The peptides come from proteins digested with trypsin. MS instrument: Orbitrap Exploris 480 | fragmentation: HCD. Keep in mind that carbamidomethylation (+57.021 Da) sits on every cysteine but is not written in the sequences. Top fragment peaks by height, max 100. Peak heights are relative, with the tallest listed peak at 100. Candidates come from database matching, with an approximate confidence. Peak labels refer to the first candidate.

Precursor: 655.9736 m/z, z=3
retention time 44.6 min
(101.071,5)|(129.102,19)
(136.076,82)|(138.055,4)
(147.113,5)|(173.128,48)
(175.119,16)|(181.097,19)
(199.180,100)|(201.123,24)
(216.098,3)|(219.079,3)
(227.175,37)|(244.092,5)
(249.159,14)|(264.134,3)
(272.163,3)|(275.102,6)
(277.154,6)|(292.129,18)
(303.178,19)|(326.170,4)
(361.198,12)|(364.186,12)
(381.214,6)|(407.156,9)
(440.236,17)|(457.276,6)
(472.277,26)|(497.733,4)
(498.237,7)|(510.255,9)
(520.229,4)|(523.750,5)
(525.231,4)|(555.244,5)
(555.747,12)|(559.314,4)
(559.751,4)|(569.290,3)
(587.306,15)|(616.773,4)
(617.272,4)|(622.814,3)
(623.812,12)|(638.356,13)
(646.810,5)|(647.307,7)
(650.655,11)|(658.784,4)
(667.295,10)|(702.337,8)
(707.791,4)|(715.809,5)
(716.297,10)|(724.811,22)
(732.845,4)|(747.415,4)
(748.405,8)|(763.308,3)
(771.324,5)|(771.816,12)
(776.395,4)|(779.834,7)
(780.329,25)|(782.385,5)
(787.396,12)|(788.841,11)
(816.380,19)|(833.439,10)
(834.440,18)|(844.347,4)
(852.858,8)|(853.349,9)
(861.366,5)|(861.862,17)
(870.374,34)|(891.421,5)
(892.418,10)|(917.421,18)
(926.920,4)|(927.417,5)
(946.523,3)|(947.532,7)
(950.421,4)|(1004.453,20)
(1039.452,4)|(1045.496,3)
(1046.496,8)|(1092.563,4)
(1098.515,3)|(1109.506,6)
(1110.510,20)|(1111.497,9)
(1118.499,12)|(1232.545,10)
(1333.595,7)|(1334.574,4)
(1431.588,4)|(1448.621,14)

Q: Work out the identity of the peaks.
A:
m/z 175.119: y1 +R
m/z 303.178: y2 +Q
m/z 440.236: y3 +H
m/z 587.306: y4 +F
m/z 702.337: y5 +D
m/z 816.380: y6 +N
m/z 917.421: y7 +T
m/z 1004.453: y8 +S
m/z 1118.499: y9 +N
m/z 559.751: y9(2+)
m/z 1232.545: y10 +N
m/z 616.773: y10(2+)
m/z 1333.595: y11 +T
m/z 667.295: y11(2+)
m/z 1448.621: y12 +D
m/z 724.811: y12(2+)
m/z 788.841: y13(2+) +Q
m/z 870.374: y14(2+) +Y
m/z 926.920: y15(2+) +I
m/z 227.175: b2 +II
m/z 658.784: y11-NH3(2+)
m/z 1431.588: y12-NH3
m/z 715.809: y12-H2O(2+)
m/z 716.297: y12-NH3(2+)
m/z 779.834: y13-H2O(2+)
m/z 780.329: y13-NH3(2+)
m/z 861.366: y14-H2O(2+)
m/z 861.862: y14-NH3(2+)
m/z 199.180: a2
m/z 216.098: internal TN
m/z 244.092: internal QD
m/z 249.159: internal IY-CO
m/z 264.134: internal YQ-CO
m/z 277.154: internal IY
m/z 292.129: internal YQ
m/z 407.156: internal YQD
m/z 101.071: immonium Q
m/z 136.076: immonium Y
m/z 617.272: y10(2+) isotope
m/z 927.417: y15(2+) isotope

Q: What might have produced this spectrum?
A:
- IIYQDTNNSTNDFHQR [99%]